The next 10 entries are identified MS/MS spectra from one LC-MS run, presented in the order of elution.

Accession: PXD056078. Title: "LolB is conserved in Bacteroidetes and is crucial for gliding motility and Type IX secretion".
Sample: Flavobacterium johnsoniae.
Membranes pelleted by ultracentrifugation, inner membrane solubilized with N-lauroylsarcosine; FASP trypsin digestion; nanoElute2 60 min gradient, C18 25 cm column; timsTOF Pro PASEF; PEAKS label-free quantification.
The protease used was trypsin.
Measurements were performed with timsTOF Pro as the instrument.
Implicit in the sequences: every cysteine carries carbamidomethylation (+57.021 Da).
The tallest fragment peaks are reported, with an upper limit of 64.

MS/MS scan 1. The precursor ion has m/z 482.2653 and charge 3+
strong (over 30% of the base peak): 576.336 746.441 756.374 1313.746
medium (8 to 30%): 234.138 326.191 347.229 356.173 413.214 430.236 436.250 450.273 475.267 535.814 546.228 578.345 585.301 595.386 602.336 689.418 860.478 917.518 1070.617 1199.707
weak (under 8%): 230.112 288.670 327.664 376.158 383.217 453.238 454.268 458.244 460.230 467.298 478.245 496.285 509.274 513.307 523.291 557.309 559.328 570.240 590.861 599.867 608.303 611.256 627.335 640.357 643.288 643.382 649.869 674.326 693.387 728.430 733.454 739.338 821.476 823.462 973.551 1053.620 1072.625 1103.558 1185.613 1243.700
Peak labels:
* 230.112 = int. TQ
* 288.670 = y5²⁺
* 347.229 = y3
* 454.268 = int. DKPI
* 535.814 = y10²⁺
* 557.309 = a5
* 576.336 = y5
* 585.301 = b5
* 590.861 = y11-H2O²⁺
* 599.867 = y11²⁺
* 689.418 = y6
* 728.430 = y7-H2O
* 739.338 = b7-NH3
* 746.441 = y7
* 756.374 = b7
* 860.478 = y8
* 973.551 = y9
* 1070.617 = y10
* 1313.746 = y12
Ranked matches:
1. MDKPINGITQISK (99%)
Molecular formula: C62H109N17O20S
Error: -1.0 ppm
Observed mass: 1443.774 Da

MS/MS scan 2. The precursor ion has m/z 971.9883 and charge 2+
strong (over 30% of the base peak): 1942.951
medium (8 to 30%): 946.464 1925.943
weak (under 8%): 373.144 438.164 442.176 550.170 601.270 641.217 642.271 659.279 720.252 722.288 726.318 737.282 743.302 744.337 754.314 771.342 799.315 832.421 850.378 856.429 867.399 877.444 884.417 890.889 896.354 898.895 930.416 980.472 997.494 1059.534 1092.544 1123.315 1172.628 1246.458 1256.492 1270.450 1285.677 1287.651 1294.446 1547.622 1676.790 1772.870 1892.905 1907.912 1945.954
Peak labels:
* 373.144 = b4
* 641.217 = b7-NH3
* 754.314 = b8-NH3
* 771.342 = b8
* 832.421 = y8
* 856.429 = a9
* 867.399 = b9-NH3
* 877.444 = y17-H2O²⁺
* 884.417 = b9
* 946.464 = y9
* 980.472 = b10-NH3
* 997.494 = b10
* 1059.534 = y10
* 1172.628 = y11
* 1942.951 = precursor
Ranked matches:
1. GNSNNGNILINSNNGEALK (90%)
Molecular formula: C78H131N27O31
Error: +6.0 ppm
Observed mass: 1941.962 Da

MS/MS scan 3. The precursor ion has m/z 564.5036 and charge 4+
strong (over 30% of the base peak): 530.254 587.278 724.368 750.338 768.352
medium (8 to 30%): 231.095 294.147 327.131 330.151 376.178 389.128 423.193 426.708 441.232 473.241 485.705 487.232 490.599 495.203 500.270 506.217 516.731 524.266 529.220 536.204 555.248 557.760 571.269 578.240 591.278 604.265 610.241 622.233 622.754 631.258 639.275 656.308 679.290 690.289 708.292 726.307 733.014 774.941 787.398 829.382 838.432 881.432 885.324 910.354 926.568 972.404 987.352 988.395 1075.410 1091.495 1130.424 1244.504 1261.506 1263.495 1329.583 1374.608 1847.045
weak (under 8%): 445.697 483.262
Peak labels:
* 294.147 = y6-H2O²⁺
* 389.128 = int. DSAD
* 473.241 = y4-H2O
* 485.705 = b9-H2O²⁺
* 529.220 = b10-H2O²⁺
* 530.254 = y5-H2O
* 587.278 = y6-H2O
* 631.258 = b12²⁺
* 639.275 = b6
* 708.292 = b7-H2O
* 726.307 = b7
* 750.338 = y7-H2O
* 768.352 = y7
* 881.432 = y8
* 988.395 = b9
* 1261.506 = b12
* 1374.608 = b13
Ranked matches:
1. LDHSEGSFDSADLIYGGDTQK (90%)
Molecular formula: C96H143N25O38
Error: -7.7 ppm
Observed mass: 2253.985 Da

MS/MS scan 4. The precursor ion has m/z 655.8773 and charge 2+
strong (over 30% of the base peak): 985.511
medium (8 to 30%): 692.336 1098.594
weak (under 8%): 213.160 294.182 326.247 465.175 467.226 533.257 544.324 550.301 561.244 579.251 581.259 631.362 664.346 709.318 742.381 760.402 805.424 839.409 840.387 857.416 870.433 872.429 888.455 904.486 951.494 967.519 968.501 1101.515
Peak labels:
* 213.160 = b2
* 294.182 = y2
* 326.247 = b3
* 467.226 = int. ESHI
* 544.324 = y4
* 579.251 = int. PQESH
* 631.362 = y5
* 692.336 = int. PQESHI
* 742.381 = y6-H2O
* 760.402 = y6
* 888.455 = y7
* 904.486 = b8
* 985.511 = y8
* 1098.594 = y9
Ranked matches:
1. IVIPQESHIFK (99%)
Molecular formula: C62H99N15O16
Error: +0.5 ppm
Observed mass: 1309.740 Da

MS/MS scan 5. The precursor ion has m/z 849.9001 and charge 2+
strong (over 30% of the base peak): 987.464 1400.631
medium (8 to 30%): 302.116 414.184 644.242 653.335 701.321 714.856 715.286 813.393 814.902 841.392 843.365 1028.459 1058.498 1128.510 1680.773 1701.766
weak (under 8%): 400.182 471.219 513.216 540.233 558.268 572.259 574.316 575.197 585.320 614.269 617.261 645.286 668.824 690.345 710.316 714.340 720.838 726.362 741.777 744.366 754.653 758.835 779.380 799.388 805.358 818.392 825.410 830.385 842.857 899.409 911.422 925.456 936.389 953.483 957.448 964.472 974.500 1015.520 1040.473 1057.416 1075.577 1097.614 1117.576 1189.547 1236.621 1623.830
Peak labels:
* 400.182 = b4
* 471.219 = b5
* 714.340 = y12²⁺
* 899.409 = y7
* 1028.459 = y8
Ranked matches:
1. GDVQATVETFM[Oxidation]EEVK (90%)
Molecular formula: C72H115N17O28S
Error: +2.3 ppm
Observed mass: 1697.786 Da

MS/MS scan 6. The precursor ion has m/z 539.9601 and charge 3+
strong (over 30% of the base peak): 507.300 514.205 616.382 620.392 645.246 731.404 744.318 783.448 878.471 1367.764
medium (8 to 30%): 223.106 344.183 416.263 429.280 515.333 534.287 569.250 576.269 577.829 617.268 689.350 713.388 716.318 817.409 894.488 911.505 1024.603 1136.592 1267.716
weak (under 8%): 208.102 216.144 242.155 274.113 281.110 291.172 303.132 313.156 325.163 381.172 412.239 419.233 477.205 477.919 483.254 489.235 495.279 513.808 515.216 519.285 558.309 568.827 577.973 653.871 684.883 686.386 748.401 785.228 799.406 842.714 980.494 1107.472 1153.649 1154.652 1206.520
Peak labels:
* 223.106 = a2
* 344.183 = int. TIE
* 507.300 = y4
* 534.287 = precursor-NH3³⁺
* 576.269 = b5-H2O
* 620.392 = y5
* 689.350 = b6-H2O
* 783.448 = y6
* 817.409 = b7-H2O
* 894.488 = y7-NH3
* 911.505 = y7
* 1024.603 = y8
* 1136.592 = y9-NH3
* 1153.649 = y9
* 1154.652 = y9 isotope
* 1367.764 = y11
Ranked matches:
1. SYTIEIQYIGFRK (99%)
Molecular formula: C76H116N18O21
Error: +1.4 ppm
Observed mass: 1616.858 Da

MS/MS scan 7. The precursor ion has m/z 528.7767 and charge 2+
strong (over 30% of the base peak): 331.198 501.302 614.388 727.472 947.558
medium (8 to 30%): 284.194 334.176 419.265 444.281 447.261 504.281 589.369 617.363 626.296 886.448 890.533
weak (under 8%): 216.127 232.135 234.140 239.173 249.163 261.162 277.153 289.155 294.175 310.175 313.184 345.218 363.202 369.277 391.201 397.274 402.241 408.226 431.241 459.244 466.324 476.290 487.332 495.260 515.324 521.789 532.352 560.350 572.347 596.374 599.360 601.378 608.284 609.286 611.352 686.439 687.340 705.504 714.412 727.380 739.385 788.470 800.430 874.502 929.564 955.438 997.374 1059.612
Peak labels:
* 277.153 = y2-NH3
* 391.201 = y3-NH3
* 408.226 = y3
* 495.260 = y4
* 608.284 = y5-H2O
* 626.296 = y5
* 739.385 = y6
* 886.448 = y7
Ranked matches:
1. AVFLMSNFK (90%)
Molecular formula: C50H77N11O12S
Error: -8.1 ppm
Observed mass: 1055.539 Da

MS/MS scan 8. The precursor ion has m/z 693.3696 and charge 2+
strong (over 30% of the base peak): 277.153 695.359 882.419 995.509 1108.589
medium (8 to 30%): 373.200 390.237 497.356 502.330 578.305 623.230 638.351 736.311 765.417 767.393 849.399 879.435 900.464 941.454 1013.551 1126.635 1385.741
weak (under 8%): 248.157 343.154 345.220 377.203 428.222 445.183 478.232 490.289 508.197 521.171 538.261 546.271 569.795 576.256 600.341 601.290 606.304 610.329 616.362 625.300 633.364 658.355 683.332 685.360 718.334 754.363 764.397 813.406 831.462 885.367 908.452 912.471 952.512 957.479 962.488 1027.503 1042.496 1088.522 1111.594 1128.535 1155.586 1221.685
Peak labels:
* 277.153 = b2
* 390.237 = b3
* 600.341 = b5-H2O
* 638.351 = y5
* 767.393 = y6
* 882.419 = y7
* 962.488 = b8
* 995.509 = y8
* 1108.589 = y9
* 1221.685 = y10
Ranked matches:
1. YLILDESQYIK as its M+1 isotope (90%)
Molecular formula: C65H101N13O20
Observed mass: 1384.725 Da (M+1 peak)

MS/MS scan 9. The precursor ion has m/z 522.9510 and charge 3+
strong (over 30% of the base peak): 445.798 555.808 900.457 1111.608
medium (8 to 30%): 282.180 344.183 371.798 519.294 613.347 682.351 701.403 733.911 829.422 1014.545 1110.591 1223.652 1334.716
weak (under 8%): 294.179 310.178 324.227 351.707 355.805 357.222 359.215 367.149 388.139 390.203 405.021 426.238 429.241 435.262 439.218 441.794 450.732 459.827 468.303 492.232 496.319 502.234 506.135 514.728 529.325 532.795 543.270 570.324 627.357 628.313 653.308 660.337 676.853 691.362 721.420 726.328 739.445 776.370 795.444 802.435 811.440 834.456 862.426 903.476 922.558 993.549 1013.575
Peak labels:
* 282.180 = int. PLA
* 324.227 = int. LPL
* 344.183 = b3
* 450.732 = y7²⁺
* 519.294 = y4
* 555.808 = y9²⁺
* 676.853 = y11²⁺
* 682.351 = y5
* 829.422 = y6
* 900.457 = y7
* 1110.591 = y9
* 1334.716 = y11-H2O
Ranked matches:
1. TLELPLAFYSEKR (90%)
Molecular formula: C73H115N17O21
Error: -9.0 ppm
Observed mass: 1565.831 Da

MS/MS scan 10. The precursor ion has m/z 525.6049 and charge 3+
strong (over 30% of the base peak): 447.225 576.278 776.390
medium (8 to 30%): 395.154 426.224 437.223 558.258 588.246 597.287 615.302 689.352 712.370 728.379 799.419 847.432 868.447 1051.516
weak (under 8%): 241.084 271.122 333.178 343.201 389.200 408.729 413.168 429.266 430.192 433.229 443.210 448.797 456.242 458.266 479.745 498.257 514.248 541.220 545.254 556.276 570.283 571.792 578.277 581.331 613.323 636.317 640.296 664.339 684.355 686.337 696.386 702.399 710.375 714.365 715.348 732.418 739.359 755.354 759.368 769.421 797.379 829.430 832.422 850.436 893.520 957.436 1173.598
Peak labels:
* 443.210 = int. ALEE
* 447.225 = y4
* 558.258 = y5-H2O
* 571.792 = y11-H2O²⁺
* 576.278 = y5
* 597.287 = b6-H2O
* 615.302 = b6
* 636.317 = y12-H2O²⁺
* 689.352 = y6
* 710.375 = b7-H2O
* 728.379 = b7
* 759.368 = y7-NH3
* 776.390 = y7
* 799.419 = b8
* 829.430 = y8-H2O
* 847.432 = y8
* 868.447 = b9-H2O
Ranked matches:
1. TALEEALASIENGTR (90%)
Molecular formula: C65H111N19O26
Error: -1.2 ppm
Observed mass: 1573.793 Da